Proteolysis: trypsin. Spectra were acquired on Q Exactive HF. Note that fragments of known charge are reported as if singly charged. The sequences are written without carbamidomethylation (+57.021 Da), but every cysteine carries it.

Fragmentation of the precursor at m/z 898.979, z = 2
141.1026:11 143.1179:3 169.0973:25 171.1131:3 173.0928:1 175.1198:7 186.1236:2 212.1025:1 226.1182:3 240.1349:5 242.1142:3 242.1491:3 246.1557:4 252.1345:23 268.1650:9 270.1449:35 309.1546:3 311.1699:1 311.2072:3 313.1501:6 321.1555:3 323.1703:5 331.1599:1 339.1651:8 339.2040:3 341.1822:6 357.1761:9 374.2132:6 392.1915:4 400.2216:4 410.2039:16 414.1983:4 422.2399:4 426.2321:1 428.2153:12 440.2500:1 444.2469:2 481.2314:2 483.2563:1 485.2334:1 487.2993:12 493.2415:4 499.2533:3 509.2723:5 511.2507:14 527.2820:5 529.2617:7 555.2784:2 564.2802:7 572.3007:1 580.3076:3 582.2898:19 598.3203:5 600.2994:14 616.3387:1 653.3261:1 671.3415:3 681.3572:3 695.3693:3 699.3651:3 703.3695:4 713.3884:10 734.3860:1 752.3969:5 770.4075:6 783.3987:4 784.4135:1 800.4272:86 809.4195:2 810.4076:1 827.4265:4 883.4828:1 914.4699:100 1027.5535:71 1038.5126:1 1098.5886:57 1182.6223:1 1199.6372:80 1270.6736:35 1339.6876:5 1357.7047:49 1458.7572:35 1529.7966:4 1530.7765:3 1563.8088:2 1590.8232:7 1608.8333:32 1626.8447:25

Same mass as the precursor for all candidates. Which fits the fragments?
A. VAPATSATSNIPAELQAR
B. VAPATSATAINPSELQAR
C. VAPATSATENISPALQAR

B, which is VAPATSATAINPSELQAR. The b and y ions that match come to 19 for A, 25 for B and 18 for C.

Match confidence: 99%
Assignments:
141.1026,internal-AP-CO
143.1179,a2
169.0973,internal-AP
171.1131,b2
173.0928,internal-AT
175.1198,y1
212.1025,internal-NP
240.1349,internal-APA
242.1491,internal-LQ
246.1557,y2
252.1345,internal-PAT-H2O
268.1650,b3
270.1449,internal-PAT
311.2072,a4
331.1599,internal-ATSA
339.2040,b4
341.1822,internal-APAT
357.1761,internal-PATS
374.2132,y3
400.2216,internal-TAIN
422.2399,b5-H2O
428.2153,internal-PATSA
440.2500,b5
487.2993,y4
509.2723,b6-H2O
527.2820,b6
529.2617,internal-PATSAT
555.2784,internal-PSELQ
580.3076,b7-H2O
598.3203,b7
616.3387,y5
681.3572,b8-H2O
699.3651,b8
703.3695,y6
752.3969,b9-H2O
770.4075,b9
783.3987,y7-NH3
800.4272,y7
883.4828,b10
914.4699,y8
1027.5535,y9
1098.5886,y10
1182.6223,y11-NH3
1199.6372,y11
1270.6736,y12
1339.6876,y13-H2O
1357.7047,y13
1458.7572,y14
1529.7966,y15
1608.8333,y16-H2O
1626.8447,y16